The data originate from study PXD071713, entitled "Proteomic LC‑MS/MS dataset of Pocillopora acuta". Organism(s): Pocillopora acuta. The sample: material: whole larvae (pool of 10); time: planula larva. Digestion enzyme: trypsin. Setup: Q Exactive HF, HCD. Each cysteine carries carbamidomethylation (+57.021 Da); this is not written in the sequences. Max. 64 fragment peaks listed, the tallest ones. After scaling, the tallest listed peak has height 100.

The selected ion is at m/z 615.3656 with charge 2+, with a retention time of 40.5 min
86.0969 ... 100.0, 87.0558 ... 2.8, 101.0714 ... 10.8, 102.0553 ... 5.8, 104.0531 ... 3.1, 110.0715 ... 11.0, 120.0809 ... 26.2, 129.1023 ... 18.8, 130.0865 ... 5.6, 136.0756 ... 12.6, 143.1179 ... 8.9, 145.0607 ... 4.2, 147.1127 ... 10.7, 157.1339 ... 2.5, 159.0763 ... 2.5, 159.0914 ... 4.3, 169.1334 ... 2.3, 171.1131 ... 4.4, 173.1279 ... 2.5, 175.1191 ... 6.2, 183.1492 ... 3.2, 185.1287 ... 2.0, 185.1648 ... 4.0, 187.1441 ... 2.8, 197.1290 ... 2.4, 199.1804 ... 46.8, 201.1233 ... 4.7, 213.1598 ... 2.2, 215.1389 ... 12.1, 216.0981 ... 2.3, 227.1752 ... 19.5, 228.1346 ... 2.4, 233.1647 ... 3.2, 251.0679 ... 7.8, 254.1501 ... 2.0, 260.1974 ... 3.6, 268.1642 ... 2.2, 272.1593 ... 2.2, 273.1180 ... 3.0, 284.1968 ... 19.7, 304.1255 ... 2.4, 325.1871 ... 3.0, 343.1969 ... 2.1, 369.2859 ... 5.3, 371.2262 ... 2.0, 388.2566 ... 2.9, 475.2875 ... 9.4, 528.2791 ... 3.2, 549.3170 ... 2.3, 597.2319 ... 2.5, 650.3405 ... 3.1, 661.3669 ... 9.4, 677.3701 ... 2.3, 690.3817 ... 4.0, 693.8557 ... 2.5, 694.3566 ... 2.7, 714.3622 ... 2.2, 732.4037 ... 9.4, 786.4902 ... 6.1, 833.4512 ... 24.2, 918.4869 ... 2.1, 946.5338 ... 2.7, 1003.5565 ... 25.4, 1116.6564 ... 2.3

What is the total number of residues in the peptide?
Length: 11 residues.

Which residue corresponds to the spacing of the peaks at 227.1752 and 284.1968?
Peak-to-peak difference 57.0216; matches glycine (G), residue mass 57.0215.

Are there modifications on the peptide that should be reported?
No, none to report.

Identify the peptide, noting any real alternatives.
LLGITAWSQLK, 99%

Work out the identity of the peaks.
{"147.1127": "y1 +K", "260.1974": "y2 +L", "388.2566": "y3 +Q", "475.2875": "y4 +S", "661.3669": "y5 +W", "732.4037": "y6 +A", "833.4512": "y7 +T", "946.5338": "y8 +I", "1003.5565": "y9 +G", "227.1752": "b2 +LL", "284.1968": "b3 +G", "129.1023": "y1-H2O", "130.0865": "y1-NH3", "371.2262": "y3-NH3", "199.1804": "a2", "143.1179": "int. LG-CO", "171.1131": "int. LG", "187.1441": "int. IT-CO", "197.1290": "int. IT-H2O", "215.1389": "int. IT", "216.0981": "int. SQ", "254.1501": "int. GIT-H2O", "272.1593": "int. GIT", "343.1969": "int. GITA", "86.0969": "imm. L/I", "101.0714": "imm. Q", "159.0914": "imm. W"}

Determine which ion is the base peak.
Peak m/z 86.0969 -> imm. L/I: the immonium ion of leucine or isoleucine.